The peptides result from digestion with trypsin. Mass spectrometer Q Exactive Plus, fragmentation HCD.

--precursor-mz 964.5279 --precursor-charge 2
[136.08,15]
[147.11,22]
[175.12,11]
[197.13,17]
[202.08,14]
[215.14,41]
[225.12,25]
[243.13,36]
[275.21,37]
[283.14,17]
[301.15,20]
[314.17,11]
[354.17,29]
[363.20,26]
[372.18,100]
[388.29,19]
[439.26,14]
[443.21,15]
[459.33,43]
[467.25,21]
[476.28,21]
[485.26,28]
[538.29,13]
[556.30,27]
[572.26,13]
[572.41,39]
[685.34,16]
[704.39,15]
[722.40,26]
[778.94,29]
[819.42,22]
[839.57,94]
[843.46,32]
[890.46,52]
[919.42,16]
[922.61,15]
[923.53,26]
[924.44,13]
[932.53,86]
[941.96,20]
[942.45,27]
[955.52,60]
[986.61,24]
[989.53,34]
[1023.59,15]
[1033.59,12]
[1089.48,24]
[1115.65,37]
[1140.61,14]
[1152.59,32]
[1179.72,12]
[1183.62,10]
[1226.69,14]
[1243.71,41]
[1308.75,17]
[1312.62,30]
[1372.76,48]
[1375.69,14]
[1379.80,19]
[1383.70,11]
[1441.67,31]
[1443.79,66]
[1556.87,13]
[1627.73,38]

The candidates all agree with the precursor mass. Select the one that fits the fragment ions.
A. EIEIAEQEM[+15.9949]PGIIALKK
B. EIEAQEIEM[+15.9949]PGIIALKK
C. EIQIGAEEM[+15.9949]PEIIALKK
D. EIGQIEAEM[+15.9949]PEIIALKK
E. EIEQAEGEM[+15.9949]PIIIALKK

Candidate A, EIEIAEQEM[+15.9949]PGIIALKK. Series b and y, matched ions: 22 for A, 16 for B, 7 for C, 7 for D and 10 for E.

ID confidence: 99%
Marked peaks: 147.11 (y(1)); 275.21 (y(2)); 388.29 (y(3)); 459.33 (y(4)); 572.41 (y(5)); 839.57 (y(8)); 986.61 (y(9)); 1115.65 (y(10)); 1243.71 (y(11)); 1372.76 (y(12)); 1443.79 (y(13)); 722.40 (y(13)^2); 1556.87 (y(14)); 778.94 (y(14)^2); 843.46 (y(15)^2); 243.13 (b(2)); 372.18 (b(3)); 485.26 (b(4)); 556.30 (b(5)); 685.34 (b(6)); 942.45 (b(8)); 1089.48 (b(9)); 922.61 (y(9)-CH4SO); 1179.72 (y(11)-CH4SO); 1226.69 (y(11)-NH3); 1308.75 (y(12)-CH4SO); 1379.80 (y(13)-CH4SO); 225.12 (b(2)-H2O); 354.17 (b(3)-H2O); 467.25 (b(4)-H2O); 538.29 (b(5)-H2O); 924.44 (b(8)-H2O); 215.14 (a(2)); 932.53 (precursor-CH4SO^2); 955.52 (precursor-H2O^2); 314.17 (int EIA); 443.21 (int EIAE)